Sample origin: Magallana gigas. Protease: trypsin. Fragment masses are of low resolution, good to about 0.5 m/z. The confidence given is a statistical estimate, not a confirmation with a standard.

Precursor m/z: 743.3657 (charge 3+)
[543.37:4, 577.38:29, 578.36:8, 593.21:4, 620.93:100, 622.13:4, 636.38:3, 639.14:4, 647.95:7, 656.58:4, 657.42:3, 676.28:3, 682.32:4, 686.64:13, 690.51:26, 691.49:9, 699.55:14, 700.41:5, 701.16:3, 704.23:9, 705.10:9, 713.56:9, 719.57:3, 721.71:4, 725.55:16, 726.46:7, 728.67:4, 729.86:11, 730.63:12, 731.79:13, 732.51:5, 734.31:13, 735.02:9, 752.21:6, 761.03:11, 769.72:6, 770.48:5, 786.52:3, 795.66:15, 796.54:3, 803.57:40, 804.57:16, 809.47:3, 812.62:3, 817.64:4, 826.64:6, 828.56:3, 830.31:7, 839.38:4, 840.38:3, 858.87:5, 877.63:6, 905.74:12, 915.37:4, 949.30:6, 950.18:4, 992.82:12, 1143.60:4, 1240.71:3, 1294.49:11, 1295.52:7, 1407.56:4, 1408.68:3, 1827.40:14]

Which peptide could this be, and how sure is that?
EDSSGYMSPDKDILIPLGYK (confidence 0.99)

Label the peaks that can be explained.
803.57 is y7; 577.38 is y5; 690.51 is y6; 804.57 is y7 isotope; 795.66 is y14++; 686.64 is y12++; 905.74 is y16++; 992.82 is y18++; 1294.49 is b12-H2O; 729.86 is y13++; 761.03 is b14-H2O++; 704.23 is b13-H2O++; 713.56 is b13++; 691.49 is y6 isotope; 578.36 is y5 isotope; 647.95 is b12-H2O++; 949.30 is y17++; 826.64 is b15++; 752.21 is b7-H2O; 839.38 is b8-H2O; 639.14 is b6; 1407.56 is b13-H2O; 1408.68 is b13-H2O isotope

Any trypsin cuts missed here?
Total missed: 1 (after K11).

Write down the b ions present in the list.
b6, b13 and b15.

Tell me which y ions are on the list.
y5, y6, y7, y12, y13, y14, y16, y17 and y18.